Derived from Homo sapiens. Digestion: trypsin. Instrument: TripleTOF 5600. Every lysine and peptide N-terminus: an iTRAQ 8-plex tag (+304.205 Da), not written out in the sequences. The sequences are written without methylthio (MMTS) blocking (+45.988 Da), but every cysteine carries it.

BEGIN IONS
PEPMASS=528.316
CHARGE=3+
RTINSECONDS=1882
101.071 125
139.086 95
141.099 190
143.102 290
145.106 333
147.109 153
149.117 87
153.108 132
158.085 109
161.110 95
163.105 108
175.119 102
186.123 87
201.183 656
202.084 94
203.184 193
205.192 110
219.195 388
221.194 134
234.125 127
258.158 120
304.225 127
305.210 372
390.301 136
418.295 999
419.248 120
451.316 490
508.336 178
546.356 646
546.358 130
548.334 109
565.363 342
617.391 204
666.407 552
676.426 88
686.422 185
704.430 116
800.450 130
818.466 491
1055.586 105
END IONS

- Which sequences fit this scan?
  LQASNVTNK - 99%

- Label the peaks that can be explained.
  b1 at 418.295 | b2 at 546.356 | y3 at 666.407 | b5 at 818.466 | y1 at 451.316 | cleaved tag at 305.210 | y2 at 565.363 | b3 at 617.391 | b4-18 at 686.422 | a1 at 390.301 | b5-18 at 800.450 | Q immonium at 101.071 | b4 at 704.430 | y2-17 at 548.334 | internal SN at 202.084 | a4 at 676.426

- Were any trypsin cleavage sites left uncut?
  It has none.